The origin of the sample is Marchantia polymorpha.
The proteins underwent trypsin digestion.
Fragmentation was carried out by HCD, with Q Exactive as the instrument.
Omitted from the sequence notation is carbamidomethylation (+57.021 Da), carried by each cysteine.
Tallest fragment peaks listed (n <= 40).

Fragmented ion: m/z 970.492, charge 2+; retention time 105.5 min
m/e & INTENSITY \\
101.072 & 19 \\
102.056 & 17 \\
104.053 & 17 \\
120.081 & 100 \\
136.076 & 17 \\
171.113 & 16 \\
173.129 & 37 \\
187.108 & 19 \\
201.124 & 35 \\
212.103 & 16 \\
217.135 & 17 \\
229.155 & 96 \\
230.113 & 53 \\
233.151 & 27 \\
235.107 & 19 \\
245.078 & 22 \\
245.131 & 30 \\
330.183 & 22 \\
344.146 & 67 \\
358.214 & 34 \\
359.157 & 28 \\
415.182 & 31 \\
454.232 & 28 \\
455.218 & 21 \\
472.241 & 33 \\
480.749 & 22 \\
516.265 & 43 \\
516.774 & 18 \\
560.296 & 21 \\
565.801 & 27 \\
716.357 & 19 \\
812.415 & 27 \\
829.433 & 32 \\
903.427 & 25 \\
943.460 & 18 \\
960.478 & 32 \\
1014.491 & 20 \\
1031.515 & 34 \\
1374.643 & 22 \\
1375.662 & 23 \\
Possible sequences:
* QTELPFLMAVEDVFSIT - 0.99
Modified residues: none; Calculated mass: 1938.9649 Da; Backbone bonds with an ion: 9 of 16; Observed mass: 1938.969 Da; Peptide ends: one end was not made by the enzyme; Order taken from the database: Q1-T2, P5-F6, V10-D12, V13-S15, I16-T17
Annotated peaks: [(101.072, "a(1)"), (102.056, "y(1)-H2O"), (104.053, "imm. M"), (120.081, "imm. F"), (171.113, "int(AV)"), (173.129, "int(SI-CO)"), (201.124, "int(SI)"), (212.103, "b(2)-H2O"), (217.135, "int(LM-CO)"), (230.113, "b(2)"), (233.151, "y(2)"), (235.107, "int(FS)"), (245.078, "int(ED)"), (245.131, "int(LM)"), (344.146, "int(VED)"), (358.214, "int(LPF)"), (359.157, "b(3)"), (415.182, "int(AVED)"), (454.232, "b(4)-H2O"), (455.218, "b(4)-NH3"), (472.241, "b(4)"), (716.357, "b(6)"), (812.415, "b(7)-NH3"), (829.433, "b(7)"), (943.460, "b(8)-NH3"), (960.478, "b(8)"), (1014.491, "b(9)-NH3"), (1031.515, "b(9)"), (1374.643, "b(12)")]